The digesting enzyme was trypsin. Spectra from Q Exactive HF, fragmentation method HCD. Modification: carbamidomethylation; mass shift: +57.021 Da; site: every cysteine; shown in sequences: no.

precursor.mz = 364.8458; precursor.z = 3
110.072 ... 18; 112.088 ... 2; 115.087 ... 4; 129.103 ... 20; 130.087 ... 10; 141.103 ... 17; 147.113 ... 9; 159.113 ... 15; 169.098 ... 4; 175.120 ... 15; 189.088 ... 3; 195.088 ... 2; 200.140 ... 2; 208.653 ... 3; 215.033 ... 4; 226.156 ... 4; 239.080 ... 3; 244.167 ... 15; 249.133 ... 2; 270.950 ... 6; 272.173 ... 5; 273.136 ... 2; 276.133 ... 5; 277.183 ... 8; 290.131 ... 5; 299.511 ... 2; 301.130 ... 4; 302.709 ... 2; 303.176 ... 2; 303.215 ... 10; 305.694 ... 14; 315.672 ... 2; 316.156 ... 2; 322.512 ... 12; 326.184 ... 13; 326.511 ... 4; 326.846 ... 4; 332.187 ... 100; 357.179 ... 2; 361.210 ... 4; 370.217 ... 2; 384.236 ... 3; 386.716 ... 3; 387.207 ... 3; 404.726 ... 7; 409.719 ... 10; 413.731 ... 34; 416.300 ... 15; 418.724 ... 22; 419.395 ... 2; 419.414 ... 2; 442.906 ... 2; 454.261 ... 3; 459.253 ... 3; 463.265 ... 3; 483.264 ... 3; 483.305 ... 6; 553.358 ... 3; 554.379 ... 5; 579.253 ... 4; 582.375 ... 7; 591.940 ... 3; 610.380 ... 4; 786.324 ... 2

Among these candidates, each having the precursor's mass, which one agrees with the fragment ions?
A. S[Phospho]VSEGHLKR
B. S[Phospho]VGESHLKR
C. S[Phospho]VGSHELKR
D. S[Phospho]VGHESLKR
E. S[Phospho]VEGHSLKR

(A)
Looking at matched b and y ions, we get 11 for A, 8 for B, 6 for C, 6 for D and 6 for E.

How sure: fairly confident
Runners-up: SVS[Phospho]EGHLKR - doubtful
Annotated peaks (top candidate): 110.072 [imm H], 112.088 [imm R-NH3], 169.098 [b2-H3PO4], 175.120 [y1], 195.088 [internal GH], 200.140 [y3-NH3^2+], 208.653 [y3^2+], 239.080 [a2], 277.183 [y4^2+], 290.131 [b6-H3PO4^2+], 303.215 [y2], 305.694 [y5^2+], 332.187 [p-H3PO4^3+], 361.210 [y6-H2O^2+], 370.217 [y6^2+], 404.726 [y7-H2O^2+], 413.731 [y7^2+], 416.300 [y3], 454.261 [y8-H2O^2+], 463.265 [y8^2+], 553.358 [y4], 579.253 [b6-H3PO4], 610.380 [y5]